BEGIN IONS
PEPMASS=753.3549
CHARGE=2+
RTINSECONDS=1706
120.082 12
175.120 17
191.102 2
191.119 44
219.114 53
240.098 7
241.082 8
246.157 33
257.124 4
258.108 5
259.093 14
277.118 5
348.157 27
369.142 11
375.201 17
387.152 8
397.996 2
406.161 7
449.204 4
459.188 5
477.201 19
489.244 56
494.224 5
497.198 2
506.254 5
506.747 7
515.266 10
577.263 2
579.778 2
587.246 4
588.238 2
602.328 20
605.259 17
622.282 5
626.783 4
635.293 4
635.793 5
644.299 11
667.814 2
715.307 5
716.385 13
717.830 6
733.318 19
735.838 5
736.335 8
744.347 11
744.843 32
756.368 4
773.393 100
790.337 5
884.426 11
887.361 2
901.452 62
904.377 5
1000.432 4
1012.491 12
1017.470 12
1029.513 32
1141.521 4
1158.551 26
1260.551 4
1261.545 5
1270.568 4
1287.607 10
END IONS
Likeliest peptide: AFEEQQGNINEAR - confident, 99%
Modifications: none
Elemental formula: C62H96N20O24
Calculated mass: 1504.6906 Da
Explained intensity: 93%
Backbone bonds with an ion: 12 of 12
Protein match: Pre-mRNA-processing factor 39 (PRPF39, Q86UA1)
Neutral mass: 1504.695 Da
Matched peaks: 120.082 imm F | 175.120 y1 | 191.119 a2 | 219.114 b2 | 240.098 internal EQ-H2O | 241.082 internal EE-H2O | 246.157 y2 | 257.124 internal QQ | 258.108 internal EQ | 259.093 internal EE | 277.118 internal FE | 348.157 b3 | 369.142 internal EEQ-H2O | 375.201 y3 | 387.152 internal EEQ | 406.161 internal FEE | 449.204 a4 | 459.188 b4-H2O | 477.201 b4 | 489.244 y4 | 506.254 y9-H2O++ | 506.747 y9-NH3++ | 577.263 a5 | 579.778 y10++ | 587.246 b5-H2O | 588.238 b5-NH3 | 602.328 y5 | 605.259 b5 | 635.293 y11-H2O++ | 635.793 y11-NH3++ | 644.299 y11++ | 715.307 b6-H2O | 717.830 y12++ | 733.318 b6 | 744.347 p-H2O++ | 744.843 p-NH3++ | 756.368 y7-NH3 | 773.393 y7 | 790.337 b7 | 884.426 y8-NH3 | 887.361 b8-NH3 | 901.452 y8 | 904.377 b8 | 1000.432 b9-NH3 | 1012.491 y9-NH3 | 1017.470 b9 | 1029.513 y9 | 1141.521 y10-NH3 | 1158.551 y10 | 1260.551 b11 | 1261.545 b11 iso1 | 1270.568 y11-NH3 | 1287.607 y11

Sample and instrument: The analysed material came from Homo sapiens. Dissociation method: HCD.